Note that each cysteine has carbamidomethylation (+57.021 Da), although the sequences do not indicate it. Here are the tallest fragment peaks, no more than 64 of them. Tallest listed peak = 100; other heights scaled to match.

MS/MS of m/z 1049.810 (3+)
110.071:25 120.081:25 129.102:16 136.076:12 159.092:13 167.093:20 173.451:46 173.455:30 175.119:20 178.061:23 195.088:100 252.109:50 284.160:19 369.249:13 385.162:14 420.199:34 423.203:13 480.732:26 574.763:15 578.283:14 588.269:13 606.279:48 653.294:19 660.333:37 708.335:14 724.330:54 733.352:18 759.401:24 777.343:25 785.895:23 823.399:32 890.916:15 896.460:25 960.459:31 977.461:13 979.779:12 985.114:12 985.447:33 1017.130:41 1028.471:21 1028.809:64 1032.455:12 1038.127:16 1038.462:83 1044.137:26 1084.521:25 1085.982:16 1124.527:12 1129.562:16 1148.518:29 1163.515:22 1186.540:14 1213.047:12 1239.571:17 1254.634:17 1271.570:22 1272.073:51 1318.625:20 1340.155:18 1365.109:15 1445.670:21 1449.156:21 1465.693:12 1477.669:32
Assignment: GHGPAWGNSLFEDNAEFGLGMHVATETM(ox)R
Conf.: 0.99
Calculated mass: 3146.3975 Da
Intensity explained: 66%
Backbone bonds with an ion: 16 of 28
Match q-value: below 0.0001
Protein match: Pyruvate-ferredoxin/flavodoxin oxidoreductase (por, A0AA86AQI5)
Observed mass: 3146.408 Da
Residues the ladder does not order: G1-H2, P4-A5, G7-N8, S9-L10, E12-E16, G18-L19, G20-M21, T25-E26, T27-M28
Peak labels:
110.071 25 H immonium
120.081 25 F immonium
129.102 16 ?
136.076 12 ?
159.092 13 W immonium
167.093 20 a2
173.451 46 ?
173.455 30 ?
175.119 20 y1
178.061 23 ?
195.088 100 b2
252.109 50 b3
284.160 19 ?
369.249 13 ?
385.162 14 ?
420.199 34 b5
423.203 13 y3
480.732 26 y8^2
574.763 15 y10^2
578.283 14 a6
588.269 13 b6-H2O
606.279 48 b6
653.294 19 y5
660.333 37 y6-CH4SO
708.335 14 ?
724.330 54 y6
733.352 18 y13^2
759.401 24 y7-CH4SO
777.343 25 b8
785.895 23 ?
823.399 32 y7
890.916 15 ?
896.460 25 y8-CH4SO
960.459 31 y8
977.461 13 b10
979.779 12 ?
985.114 12 y27^3
985.447 33 y27^3 13C
1017.130 41 ?
1028.471 21 parent-CH4SO^3
1028.809 64 parent-CH4SO^3 13C
1032.455 12 ?
1038.127 16 ?
1038.462 83 ?
1044.137 26 parent-NH3^3
1084.521 25 y10-CH4SO
1085.982 16 y19^2
1124.527 12 b11
1129.562 16 ?
1148.518 29 y10
1163.515 22 ?
1186.540 14 ?
1213.047 12 ?
1239.571 17 y23-CH4SO^2
1254.634 17 y12-CH4SO
1271.570 22 y23^2
1272.073 51 y23^2 13C
1318.625 20 y12
1340.155 18 ?
1365.109 15 ?
1445.670 21 ?
1449.156 21 ?
1465.693 12 y13
1477.669 32 ?

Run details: Species listed for the study: Sulfurospirillum multivorans and Sulfurospirillum cavolei NBRC 109482. The digest was prepared with trypsin. The peptide ions were fragmented by HCD; the mass spectrometer was Orbitrap Fusion.